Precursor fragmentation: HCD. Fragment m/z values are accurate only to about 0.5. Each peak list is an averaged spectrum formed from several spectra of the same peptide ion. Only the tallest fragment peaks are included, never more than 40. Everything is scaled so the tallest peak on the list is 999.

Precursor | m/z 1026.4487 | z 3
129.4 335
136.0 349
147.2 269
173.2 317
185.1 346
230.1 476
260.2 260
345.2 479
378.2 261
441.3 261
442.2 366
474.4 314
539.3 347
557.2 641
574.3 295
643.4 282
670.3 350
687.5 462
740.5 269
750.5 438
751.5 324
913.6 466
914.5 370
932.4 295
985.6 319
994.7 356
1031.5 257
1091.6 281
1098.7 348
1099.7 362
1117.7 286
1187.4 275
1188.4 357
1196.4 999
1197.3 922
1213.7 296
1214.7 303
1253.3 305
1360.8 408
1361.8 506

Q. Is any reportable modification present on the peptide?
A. No.

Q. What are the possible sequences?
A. DGGDDNISAMDSHTSDVFDNAYFETLIK (confidence 99%)

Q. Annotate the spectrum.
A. imm Y at 136.0; y1 at 147.2; b2 at 173.2; b3 at 230.1; y2 at 260.2; b4 at 345.2; b5-H2O at 442.2; y4 at 474.4; b6-NH3 at 557.2; b6 at 574.3; b7-NH3 at 670.3; b7 at 687.5; y6 at 750.5; y7 at 913.6; b11 at 1091.6; y9 at 1098.7; y21^2+ at 1196.4; y10 at 1213.7; y11 at 1360.8

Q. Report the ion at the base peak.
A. The peak at m/z 1196.4 is assigned to y21^2+, which represents the last 21 residues (SAMDSHTSDVFDNAYFETLIK), charge 2+.